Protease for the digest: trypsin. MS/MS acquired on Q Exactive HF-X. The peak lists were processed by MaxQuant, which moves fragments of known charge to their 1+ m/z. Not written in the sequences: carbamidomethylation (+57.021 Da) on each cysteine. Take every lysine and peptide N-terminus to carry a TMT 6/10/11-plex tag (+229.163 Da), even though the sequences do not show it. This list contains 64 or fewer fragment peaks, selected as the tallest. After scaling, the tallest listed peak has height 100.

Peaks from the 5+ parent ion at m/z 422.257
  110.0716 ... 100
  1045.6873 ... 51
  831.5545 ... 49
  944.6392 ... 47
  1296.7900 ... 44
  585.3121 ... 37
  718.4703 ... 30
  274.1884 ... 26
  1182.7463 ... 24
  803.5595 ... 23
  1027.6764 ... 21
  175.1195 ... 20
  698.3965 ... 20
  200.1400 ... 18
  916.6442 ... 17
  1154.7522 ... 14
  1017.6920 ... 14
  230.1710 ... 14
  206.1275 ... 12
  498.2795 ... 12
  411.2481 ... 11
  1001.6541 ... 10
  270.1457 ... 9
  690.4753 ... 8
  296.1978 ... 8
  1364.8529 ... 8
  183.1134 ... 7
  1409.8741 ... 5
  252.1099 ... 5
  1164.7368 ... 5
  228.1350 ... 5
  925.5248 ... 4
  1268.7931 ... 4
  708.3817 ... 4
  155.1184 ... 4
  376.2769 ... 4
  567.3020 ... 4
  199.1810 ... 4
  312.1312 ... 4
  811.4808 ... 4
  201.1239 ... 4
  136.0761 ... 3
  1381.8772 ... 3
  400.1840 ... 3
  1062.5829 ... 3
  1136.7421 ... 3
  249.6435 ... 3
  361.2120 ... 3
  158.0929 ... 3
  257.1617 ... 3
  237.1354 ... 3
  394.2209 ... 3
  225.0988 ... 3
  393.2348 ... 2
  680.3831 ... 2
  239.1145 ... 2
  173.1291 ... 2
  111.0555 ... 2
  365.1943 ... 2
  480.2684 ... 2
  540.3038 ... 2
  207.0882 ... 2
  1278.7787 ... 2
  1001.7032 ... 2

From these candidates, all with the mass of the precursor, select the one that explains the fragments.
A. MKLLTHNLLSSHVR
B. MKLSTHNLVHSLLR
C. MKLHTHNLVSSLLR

Which one? A, MKLLTHNLLSSHVR. Counting the matched b and y ions gives 19 for A, 4 for B and 4 for C.

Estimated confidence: secure
Peak labels: 175.1195 -> y1, 274.1884 -> y2, 411.2481 -> y3, 206.1275 -> y3++, 498.2795 -> y4, 249.6435 -> y4++, 585.3121 -> y5, 698.3965 -> y6, 811.4808 -> y7, 925.5248 -> y8, 1062.5829 -> y9, 361.2120 -> b1, 718.4703 -> b2, 831.5545 -> b3, 944.6392 -> b4, 1045.6873 -> b5, 1182.7463 -> b6, 1296.7900 -> b7, 1409.8741 -> b8, 158.0929 -> y1-NH3, 257.1617 -> y2-NH3, 393.2348 -> y3-H2O, 394.2209 -> y3-NH3, 480.2684 -> y4-H2O, 567.3020 -> y5-H2O, 680.3831 -> y6-H2O, 1027.6764 -> b5-H2O, 1164.7368 -> b6-H2O, 1278.7787 -> b7-H2O, 690.4753 -> a2, 803.5595 -> a3, 916.6442 -> a4, 1017.6920 -> a5, 1154.7522 -> a6, 1268.7931 -> a7, 1381.8772 -> a8, 173.1291 -> LS-CO internal, 183.1134 -> LS-H2O internal, 200.1400 -> NL-CO internal, 201.1239 -> LS internal, 207.0882 -> SH-H2O internal, 225.0988 -> SH internal, 228.1350 -> NL internal, 237.1354 -> HV internal, 239.1145 -> TH internal, 252.1099 -> HN internal, 312.1312 -> SSH internal, 365.1943 -> HNL internal, 110.0716 -> imm H, 230.1710 -> intact tag